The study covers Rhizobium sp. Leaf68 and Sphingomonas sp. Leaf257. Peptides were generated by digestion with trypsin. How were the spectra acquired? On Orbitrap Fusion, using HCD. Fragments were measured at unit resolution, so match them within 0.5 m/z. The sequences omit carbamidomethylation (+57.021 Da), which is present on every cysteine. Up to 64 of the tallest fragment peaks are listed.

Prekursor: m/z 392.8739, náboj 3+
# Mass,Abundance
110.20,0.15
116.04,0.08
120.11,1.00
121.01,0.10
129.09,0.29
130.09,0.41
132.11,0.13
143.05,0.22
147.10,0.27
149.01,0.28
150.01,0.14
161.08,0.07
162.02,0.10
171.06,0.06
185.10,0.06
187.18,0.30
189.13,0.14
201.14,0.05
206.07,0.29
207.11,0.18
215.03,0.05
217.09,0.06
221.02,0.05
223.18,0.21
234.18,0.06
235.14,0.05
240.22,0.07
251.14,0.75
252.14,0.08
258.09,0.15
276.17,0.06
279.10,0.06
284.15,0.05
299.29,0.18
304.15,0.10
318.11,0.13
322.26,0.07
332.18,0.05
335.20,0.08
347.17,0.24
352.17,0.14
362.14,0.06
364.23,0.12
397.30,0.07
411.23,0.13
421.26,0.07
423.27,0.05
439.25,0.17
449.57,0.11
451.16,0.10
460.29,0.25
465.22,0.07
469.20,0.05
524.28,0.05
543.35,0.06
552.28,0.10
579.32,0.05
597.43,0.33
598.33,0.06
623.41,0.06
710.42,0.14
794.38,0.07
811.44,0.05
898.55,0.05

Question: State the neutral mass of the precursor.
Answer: 1175.600 Da, which is the difference m/z − 1.00728 multiplied by 3.

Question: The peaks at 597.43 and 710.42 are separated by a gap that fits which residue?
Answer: The gap is 112.99, which matches leucine or isoleucine (L/I), residue mass 113.08.

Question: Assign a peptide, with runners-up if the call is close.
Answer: MFSTLHIAEK (confidence 99%)

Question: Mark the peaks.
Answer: 147.10: y_1+; 276.17: y_2+; 347.17: y_3+; 460.29: y_4+; 597.43: y_5+; 299.29: y_5++; 710.42: y_6+; 811.44: y_7+; 898.55: y_8+; 449.57: y_8++; 279.10: b_2+; 451.16: b_8++; 129.09: y_1-H2O+; 130.09: y_1-NH3+; 258.09: y_2-H2O+; 579.32: y_5-H2O+; 251.14: a_2+; 439.25: a_4+; 110.20: imm. H; 120.11: imm. F; 598.33: y_5+ isotope

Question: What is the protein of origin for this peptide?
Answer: DUF417 family protein (HKX05_13035, A0A7Y7QZ82, Sphingomonas sanguinis), residues 1 to 10.

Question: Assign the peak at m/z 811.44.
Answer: It is y_7+ at m/z 811.44: the last 7 residues (TLHIAEK), charge 1+.